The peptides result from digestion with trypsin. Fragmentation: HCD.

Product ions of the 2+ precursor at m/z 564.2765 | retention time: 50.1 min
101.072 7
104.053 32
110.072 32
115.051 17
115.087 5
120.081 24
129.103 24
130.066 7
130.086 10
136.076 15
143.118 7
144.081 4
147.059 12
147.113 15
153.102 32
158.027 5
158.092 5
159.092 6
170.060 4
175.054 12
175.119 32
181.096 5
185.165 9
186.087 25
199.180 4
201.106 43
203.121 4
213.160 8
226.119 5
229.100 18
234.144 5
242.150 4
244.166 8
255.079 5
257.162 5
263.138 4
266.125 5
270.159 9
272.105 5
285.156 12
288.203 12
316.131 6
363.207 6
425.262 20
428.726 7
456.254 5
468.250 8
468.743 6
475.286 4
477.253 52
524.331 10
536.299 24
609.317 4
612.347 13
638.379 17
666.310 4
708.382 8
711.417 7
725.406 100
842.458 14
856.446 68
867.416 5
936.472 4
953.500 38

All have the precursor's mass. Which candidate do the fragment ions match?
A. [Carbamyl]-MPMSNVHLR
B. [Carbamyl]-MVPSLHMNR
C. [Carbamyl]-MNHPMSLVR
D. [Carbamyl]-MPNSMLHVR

Final answer: A, [Carbamyl]-MPMSNVHLR. Matched ions (b and y): 13 for A, 4 for B, 4 for C and 8 for D.

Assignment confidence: near certain, 99%
Annotated peaks:
104.053: immonium M
110.072: immonium H
147.059: a1
158.092: y1-NH3
175.054: b1
175.119: y1
201.106: internal PM-CO
229.100: internal PM
272.105: b2
288.203: y2
316.131: internal PMS
363.207: y6²⁺
425.262: y3
428.726: y7²⁺
468.250: y8-H2O²⁺
468.743: y8-NH3²⁺
477.253: y8²⁺
524.331: y4
638.379: y5
708.382: y6-NH3
725.406: y6
856.446: y7
936.472: y8-NH3
953.500: y8